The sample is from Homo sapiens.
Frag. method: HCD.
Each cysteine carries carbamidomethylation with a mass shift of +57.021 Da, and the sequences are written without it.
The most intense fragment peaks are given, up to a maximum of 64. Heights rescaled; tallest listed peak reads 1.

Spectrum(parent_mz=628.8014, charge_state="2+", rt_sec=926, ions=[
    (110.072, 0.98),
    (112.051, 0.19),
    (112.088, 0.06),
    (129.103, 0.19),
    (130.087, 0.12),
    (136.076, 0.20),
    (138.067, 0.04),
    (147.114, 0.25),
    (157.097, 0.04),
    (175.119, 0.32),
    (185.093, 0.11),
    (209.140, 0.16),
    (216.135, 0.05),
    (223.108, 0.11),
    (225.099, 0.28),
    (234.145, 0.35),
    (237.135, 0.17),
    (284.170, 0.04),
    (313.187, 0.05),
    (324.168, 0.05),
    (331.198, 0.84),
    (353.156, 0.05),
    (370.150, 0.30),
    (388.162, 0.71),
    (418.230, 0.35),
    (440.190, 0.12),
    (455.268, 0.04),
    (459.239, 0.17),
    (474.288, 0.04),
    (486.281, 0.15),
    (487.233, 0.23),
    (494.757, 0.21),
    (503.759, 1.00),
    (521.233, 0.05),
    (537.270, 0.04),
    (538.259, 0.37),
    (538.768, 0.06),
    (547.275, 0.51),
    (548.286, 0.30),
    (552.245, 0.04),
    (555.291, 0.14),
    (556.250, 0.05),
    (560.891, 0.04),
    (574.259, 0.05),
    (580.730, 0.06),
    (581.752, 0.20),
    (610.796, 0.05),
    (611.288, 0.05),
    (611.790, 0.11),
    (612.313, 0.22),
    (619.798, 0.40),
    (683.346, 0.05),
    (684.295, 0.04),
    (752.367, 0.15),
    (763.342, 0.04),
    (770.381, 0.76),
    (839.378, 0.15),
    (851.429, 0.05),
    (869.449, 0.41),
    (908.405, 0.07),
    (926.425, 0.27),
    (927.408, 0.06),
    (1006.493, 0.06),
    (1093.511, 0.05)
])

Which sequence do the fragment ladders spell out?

The precursor ion at m/z 628.8014 carries charge 2+, so its neutral mass is 1255.588 Da.

Beginning at water plus a proton (19.018), read the y ions from the C-terminus:
y1 147.114: +128.096 = K
y2 234.145: +87.031 = S
y3 331.198: +97.053 = P
y4 418.230: +87.032 = S
y5 555.291: +137.061 = H
y6 683.346: +128.055 = Q
y7 770.381: +87.035 = S
y8 869.449: +99.068 = V
y9 1006.493: +137.044 = H
Step from the final y ion to the whole peptide (MH+): 250.10 = a gap that may be S + Y (this step gives no order)

Take a proton (1.007) as the start and read the b series from the N-terminus:
b? 388.162: +387.155 = residues not identified by this step
b? 487.233: +99.071 = V
b? 574.259: +87.026 = S
b? 839.378: +265.119 = a gap that may be H + Q (this step gives no order)
b? 926.425: +87.047 = S
What remains between the final b ion and the whole peptide (MH+, less water)? 312.16 = residues not identified by this step

These steps get as far as [250.10]HVSQHSPSK, leaving the gaps open.

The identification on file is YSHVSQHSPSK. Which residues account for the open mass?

The gap of 250.10 is YS, calculated 250.095.
Peptide mass: 1255.595 Da (calculated).

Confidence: confident, 99%
Interpreted peaks: 503.76 = y_9++; 110.07 = H immonium; 331.20 = y_3; 770.38 = y_7; 388.16 = b_3; 547.28 = y_10++; 869.45 = y_8; 619.80 = prec-H2O++; 538.26 = y_5-NH3; 418.23 = y_4; 234.15 = y_2; 370.15 = b_3-H2O; 225.10 = int. SH; 926.43 = b_8; 147.11 = y_1; 487.23 = b_4; 494.76 = y_9-H2O++; 136.08 = Y immonium; 129.10 = y_1-H2O; 237.14 = int. HV; 459.24 = a_4; 209.14 = int. HV-CO; 752.37 = y_7-H2O; 839.38 = b_7; 555.29 = y_5; 440.19 = int. SQHS; 130.09 = y_1-NH3; 185.09 = int. SP; 223.11 = a_2; 908.41 = b_8-H2O; 538.77 = y_10-NH3++; 1006.49 = y_9; 324.17 = int. SHV; 313.19 = y_3-H2O; 574.26 = b_5; 353.16 = int. SQH; 556.25 = b_5-H2O; 683.35 = y_6; 216.14 = y_2-H2O; 851.43 = y_8-H2O; 157.10 = int. SP-CO; 537.27 = y_5-H2O